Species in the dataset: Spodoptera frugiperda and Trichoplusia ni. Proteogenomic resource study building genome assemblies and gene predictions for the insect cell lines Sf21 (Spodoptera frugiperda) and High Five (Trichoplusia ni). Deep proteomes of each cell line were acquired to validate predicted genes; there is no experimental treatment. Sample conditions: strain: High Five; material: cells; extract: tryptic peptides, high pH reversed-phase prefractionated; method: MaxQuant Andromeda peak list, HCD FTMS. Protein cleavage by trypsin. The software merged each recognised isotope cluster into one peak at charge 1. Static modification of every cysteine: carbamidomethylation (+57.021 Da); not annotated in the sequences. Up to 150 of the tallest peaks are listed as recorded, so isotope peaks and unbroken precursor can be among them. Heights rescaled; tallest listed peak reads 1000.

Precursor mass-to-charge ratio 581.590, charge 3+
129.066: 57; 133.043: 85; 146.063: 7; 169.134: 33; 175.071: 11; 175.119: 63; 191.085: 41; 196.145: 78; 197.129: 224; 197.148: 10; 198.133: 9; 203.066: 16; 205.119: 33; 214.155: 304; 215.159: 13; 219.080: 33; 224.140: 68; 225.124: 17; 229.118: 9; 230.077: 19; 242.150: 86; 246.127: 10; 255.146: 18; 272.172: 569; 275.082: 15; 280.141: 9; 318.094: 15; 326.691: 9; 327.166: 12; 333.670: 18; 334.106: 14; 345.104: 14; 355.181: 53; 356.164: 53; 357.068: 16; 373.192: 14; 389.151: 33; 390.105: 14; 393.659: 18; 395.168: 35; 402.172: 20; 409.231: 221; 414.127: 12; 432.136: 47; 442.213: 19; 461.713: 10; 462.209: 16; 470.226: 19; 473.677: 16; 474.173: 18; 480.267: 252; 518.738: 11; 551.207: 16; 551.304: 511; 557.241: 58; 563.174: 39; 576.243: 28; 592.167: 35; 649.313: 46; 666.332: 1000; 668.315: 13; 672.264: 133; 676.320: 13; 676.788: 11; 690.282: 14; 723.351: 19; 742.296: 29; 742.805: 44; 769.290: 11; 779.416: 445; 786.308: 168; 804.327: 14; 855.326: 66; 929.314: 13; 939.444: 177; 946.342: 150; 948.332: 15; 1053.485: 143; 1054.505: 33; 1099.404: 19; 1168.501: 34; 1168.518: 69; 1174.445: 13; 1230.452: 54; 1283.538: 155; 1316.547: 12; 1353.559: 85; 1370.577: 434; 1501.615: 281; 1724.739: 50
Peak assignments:
175.119,y1
272.172,y2
409.231,y3
205.119,y3(2+)
480.267,y4
551.304,y5
666.332,y6
333.670,y6(2+)
779.416,y7
939.444,y8
470.226,y8(2+)
1053.485,y9
1168.518,y10
1283.538,y11
1370.577,y12
1501.615,y13
242.150,b2
373.192,b3
690.282,b6
255.146,y2-NH3
461.713,y8-NH3(2+)
518.738,y9-NH3(2+)
576.243,y10-NH3(2+)
1353.559,y12-NH3
676.788,y12-H2O(2+)
742.805,y13-NH3(2+)
224.140,b2-H2O
225.124,b2-NH3
355.181,b3-H2O
356.164,b3-NH3
442.213,b4-H2O
557.241,b5-H2O
672.264,b6-H2O
786.308,b7-H2O
946.342,b8-H2O
1174.445,b10-H2O
214.155,a2
175.071,internal-SD-CO
191.085,internal-MS-CO
203.066,internal-SD
219.080,internal-MS
229.118,internal-LD
230.077,internal-DN
275.082,internal-NC
280.141,internal-AAH
318.094,internal-SDD
334.106,internal-MSD
345.104,internal-DDN
389.151,internal-CLD
390.105,internal-DNC
395.168,internal-DAAH
432.136,internal-SDDN
133.043,Imm-C(cam)
215.159,a2 iso1
Shortlist:
1. QIMSDDNCLDAAHPR [near certain, 99%]
PTMs: only the fixed ones; Molecular formula: C69H111N23O26S2; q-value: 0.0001